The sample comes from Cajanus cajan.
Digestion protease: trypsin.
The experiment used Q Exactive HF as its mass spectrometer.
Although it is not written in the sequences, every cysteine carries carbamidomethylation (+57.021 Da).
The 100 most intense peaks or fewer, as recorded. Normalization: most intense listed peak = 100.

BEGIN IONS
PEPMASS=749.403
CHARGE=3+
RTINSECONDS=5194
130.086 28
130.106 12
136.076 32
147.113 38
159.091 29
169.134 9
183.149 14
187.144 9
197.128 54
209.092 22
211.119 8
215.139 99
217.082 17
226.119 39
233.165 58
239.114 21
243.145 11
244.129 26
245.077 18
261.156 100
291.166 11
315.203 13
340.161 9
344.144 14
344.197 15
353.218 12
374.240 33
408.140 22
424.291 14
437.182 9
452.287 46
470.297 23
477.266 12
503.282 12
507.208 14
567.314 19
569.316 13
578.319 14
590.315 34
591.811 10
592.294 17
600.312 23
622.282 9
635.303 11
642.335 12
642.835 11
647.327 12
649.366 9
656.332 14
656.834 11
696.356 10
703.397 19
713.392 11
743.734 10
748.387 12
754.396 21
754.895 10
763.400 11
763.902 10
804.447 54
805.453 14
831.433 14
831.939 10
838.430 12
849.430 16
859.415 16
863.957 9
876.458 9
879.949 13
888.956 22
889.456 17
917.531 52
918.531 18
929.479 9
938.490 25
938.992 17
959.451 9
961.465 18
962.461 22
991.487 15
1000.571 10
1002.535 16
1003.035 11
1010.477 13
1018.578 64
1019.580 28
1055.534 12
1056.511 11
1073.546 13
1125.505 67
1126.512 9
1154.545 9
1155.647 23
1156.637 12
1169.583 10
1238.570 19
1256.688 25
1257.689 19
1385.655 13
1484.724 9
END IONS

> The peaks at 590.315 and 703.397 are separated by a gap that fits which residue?
Delta = 113.082; match: leucine or isoleucine (L/I) (residue mass 113.084).

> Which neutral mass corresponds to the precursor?
2245.187 Da, where the mass equals 3 times (m/z − 1.00728).

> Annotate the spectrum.
261.156,y2
215.139,a2
1018.578,y9
804.447,y7
917.531,y8
452.287,b4-H2O
147.113,y1
590.315,y5
374.240,y3
136.076,immonium Y
1019.580,y9 M+1
130.086,y1-NH3
244.129,y2-NH3
1256.688,y11
938.490,y16++
1155.647,y10
470.297,b4
888.956,y15++
408.140,internal-DEY
239.114,internal-TH
567.314,b5-H2O
1257.689,y11 M+1
703.397,y6
918.531,y8 M+1
245.077,internal-DE
217.082,internal-SE
889.456,y15++ M+1
938.992,y16++ M+1
859.415,b7-H2O
1002.535,y17++
805.453,y7 M+1
507.208,internal-VDEY
831.433,y14++
344.144,internal-VDE
578.319,y10++
656.332,b11-H2O++
879.949,y15-H2O++
569.316,y10-H2O++
1073.546,b9-H2O
503.282,y4
353.218,b3-H2O
1003.035,y17++ M+1
763.400,b13-H2O++
243.145,y2-H2O
656.834,b11-H2O++ M+1
763.902,b13-H2O++ M+1
743.734,prec-NH3+++
696.356,b6-H2O
1000.571,y9-H2O
831.939,y14++ M+1
929.479,y16-H2O++
340.161,internal-THT
211.119,internal-TH-CO

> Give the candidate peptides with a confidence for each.
EIKVDEYITHTLTLSEINK
Posterior probability: 99%

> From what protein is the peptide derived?
S-(hydroxymethyl)glutathione dehydrogenase (KK1_009988, A0A151TUM6), residues 342 to 360.

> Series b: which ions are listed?
b4.

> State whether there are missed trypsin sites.
Cleavage did not occur after K3; the total is 1.

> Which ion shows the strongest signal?
That's y2 at m/z 261.156, in other words the last 2 residues (NK), charge 1+.